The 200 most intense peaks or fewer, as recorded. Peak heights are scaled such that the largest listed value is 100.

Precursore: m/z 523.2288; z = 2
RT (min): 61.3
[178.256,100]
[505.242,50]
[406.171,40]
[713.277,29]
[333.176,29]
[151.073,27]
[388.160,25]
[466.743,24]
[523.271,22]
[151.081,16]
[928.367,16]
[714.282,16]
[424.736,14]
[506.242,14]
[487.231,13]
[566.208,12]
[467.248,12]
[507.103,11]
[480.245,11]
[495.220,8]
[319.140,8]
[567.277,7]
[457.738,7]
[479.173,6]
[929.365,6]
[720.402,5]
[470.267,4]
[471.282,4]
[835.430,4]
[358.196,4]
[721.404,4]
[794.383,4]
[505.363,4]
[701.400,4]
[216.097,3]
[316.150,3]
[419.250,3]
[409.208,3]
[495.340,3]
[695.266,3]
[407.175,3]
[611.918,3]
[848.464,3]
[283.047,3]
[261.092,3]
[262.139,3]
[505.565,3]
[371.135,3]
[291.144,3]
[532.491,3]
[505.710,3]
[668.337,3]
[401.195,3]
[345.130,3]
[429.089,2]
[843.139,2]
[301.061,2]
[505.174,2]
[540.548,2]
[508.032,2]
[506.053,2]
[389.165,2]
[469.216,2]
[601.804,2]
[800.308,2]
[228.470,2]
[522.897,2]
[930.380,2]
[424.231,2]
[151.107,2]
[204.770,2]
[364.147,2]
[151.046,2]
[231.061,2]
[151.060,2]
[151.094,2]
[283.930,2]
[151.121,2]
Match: SEFDSFSQV
Match confidence: secure
Mods: none
Calculated monoisotopic mass: 1044.4400 Da
Error: +2.9 ppm
Bond coverage: 6 of 8
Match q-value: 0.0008
Species: Homo sapiens
Neutral mass: 1044.443 Da
Order taken from the database: S1-F3
What each peak is: [(316.150, "y3-17"), (333.176, "y3"), (364.147, "b3"), (479.173, "b4"), (480.245, "y4"), (566.208, "b5"), (567.277, "y5"), (695.266, "b6-18"), (713.277, "b6"), (714.282, "b6 isotope"), (800.308, "b7"), (928.367, "b8"), (929.365, "b8 isotope")]

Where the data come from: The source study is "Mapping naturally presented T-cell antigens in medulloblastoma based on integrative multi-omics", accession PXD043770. Derived from Homo sapiens. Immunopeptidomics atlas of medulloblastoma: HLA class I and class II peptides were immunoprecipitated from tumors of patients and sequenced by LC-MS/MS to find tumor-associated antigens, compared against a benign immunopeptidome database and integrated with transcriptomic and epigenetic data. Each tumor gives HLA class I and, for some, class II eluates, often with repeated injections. The sample: material: brain tumor tissue; clinical group: medulloblastoma; extract: HLA class I immunoprecipitation (W6/32). Take into account that no protease digestion was applied to these peptides. MS instrument: Orbitrap Fusion Lumos | fragmentation: CID.